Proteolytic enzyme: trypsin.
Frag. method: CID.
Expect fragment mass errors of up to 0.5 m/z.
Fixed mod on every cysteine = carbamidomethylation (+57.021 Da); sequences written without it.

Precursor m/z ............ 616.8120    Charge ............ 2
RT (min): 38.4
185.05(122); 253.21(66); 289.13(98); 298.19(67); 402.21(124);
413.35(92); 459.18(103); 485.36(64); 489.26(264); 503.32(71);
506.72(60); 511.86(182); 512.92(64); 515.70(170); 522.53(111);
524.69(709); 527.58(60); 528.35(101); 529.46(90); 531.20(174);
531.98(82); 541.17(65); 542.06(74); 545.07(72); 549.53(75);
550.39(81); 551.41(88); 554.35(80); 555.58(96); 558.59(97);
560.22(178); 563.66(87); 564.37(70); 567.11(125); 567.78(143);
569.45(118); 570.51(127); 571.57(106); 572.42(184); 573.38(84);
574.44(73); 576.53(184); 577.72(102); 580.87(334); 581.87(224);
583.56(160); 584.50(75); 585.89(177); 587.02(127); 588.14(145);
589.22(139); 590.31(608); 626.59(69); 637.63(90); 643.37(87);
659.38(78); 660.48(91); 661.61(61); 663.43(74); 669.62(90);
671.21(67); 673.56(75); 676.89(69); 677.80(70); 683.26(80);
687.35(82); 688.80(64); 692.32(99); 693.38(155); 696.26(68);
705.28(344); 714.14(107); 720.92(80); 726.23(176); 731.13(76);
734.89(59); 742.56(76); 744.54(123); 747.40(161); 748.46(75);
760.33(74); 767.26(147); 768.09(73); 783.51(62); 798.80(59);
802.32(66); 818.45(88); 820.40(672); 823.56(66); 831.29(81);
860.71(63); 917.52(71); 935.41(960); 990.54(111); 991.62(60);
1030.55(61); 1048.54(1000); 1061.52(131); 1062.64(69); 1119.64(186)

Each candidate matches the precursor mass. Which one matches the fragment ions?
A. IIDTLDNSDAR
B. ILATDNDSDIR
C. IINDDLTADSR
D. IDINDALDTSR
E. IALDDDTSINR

Pick E, IALDDDTSINR. A count of matched b and y ions gives 5 for A, 5 for B, 5 for C, 3 for D and 18 for E.

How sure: 99%
Fragment ions:
y9	1048.54
y8	935.41
y9^2+	524.69
y7	820.40
y5	590.31
y6	705.28
y4	489.26
y10	1119.64
y3	402.21
b2	185.05
b5	528.35
y2	289.13
b4	413.35
b6	643.37
y6-18	687.35
b8	831.29
b3	298.19
y7-18	802.32